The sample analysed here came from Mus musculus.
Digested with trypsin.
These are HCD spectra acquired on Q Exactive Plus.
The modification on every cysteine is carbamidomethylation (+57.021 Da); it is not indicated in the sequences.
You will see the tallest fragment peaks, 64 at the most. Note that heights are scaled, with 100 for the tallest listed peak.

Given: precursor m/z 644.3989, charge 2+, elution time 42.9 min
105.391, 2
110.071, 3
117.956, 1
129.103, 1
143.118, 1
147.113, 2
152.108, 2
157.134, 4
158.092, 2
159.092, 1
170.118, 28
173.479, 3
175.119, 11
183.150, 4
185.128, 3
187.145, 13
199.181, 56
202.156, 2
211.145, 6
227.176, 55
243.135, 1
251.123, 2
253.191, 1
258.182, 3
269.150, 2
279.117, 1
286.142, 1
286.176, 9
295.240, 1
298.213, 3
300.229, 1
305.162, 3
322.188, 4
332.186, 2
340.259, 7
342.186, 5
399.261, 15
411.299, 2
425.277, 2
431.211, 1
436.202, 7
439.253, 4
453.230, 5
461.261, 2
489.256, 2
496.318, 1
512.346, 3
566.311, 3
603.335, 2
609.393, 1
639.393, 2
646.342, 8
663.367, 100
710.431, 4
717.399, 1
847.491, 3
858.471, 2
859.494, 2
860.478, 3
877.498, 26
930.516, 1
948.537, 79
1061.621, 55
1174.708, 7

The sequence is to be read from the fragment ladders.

Precursor (2+) at m/z 644.3989: neutral mass 1286.783 Da.

We read the y series from the C-terminus, starting from water plus a proton (19.018):
y1 175.119: +156.101 = R
y2 322.188: +147.069 = F
y3 453.230: +131.042 = M
y4 566.311: +113.081 = L/I
y5 663.367: +97.056 = P
y? 877.498: +214.131 = a gap that fits L/I + T (order open)
y? 948.537: +71.039 = A
y? 1061.621: +113.084 = L/I
y? 1174.708: +113.087 = L/I
MH+ exceeds the last y ion by 113.08, corresponding to L/I

b series | from N-terminus | start H+ (1.007):
b2 227.176: +226.169 = tentatively L/I + L/I
b3 340.259: +113.083 = L/I
b4 411.299: +71.040 = A

Reading, N- to C-terminus: LLLA[gap 214.131]PLMFR (unresolved stretches are given as masses). Leu and Ile weigh the same, so both are written L.

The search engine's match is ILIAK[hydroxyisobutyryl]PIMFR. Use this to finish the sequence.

K[hydroxyisobutyryl] weighs 214.132, for the gap of 214.131.
Total: 1286.778 Da calculated, 1286.783 Da from the precursor.

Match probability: 0.90
Fragment ions: [(175.119, "y(1)+"), (322.188, "y(2)+"), (453.230, "y(3)+"), (566.311, "y(4)+"), (663.367, "y(5)+"), (332.186, "y(5)++"), (877.498, "y(6)+"), (439.253, "y(6)++"), (948.537, "y(7)+"), (1061.621, "y(8)+"), (1174.708, "y(9)+"), (227.176, "b(2)+"), (340.259, "b(3)+"), (411.299, "b(4)+"), (158.092, "y(1)-NH3+"), (305.162, "y(2)-NH3+"), (436.202, "y(3)-NH3+"), (646.342, "y(5)-NH3+"), (860.478, "y(6)-NH3+"), (199.181, "a(2)+"), (157.134, "internal-IA-CO"), (183.150, "internal-PI-CO"), (185.128, "internal-IA"), (211.145, "internal-PI"), (251.123, "internal-MF-CO"), (258.182, "internal-AK[hydroxyisobutyryl]-CO"), (279.117, "internal-MF"), (286.176, "internal-AK[hydroxyisobutyryl]"), (298.213, "internal-LIA"), (342.186, "internal-PIM"), (399.261, "internal-IAK[hydroxyisobutyryl]"), (425.277, "internal-K[hydroxyisobutyryl]PI"), (489.256, "internal-PIMF"), (496.318, "internal-IAK[hydroxyisobutyryl]P"), (512.346, "internal-LIAK[hydroxyisobutyryl]")]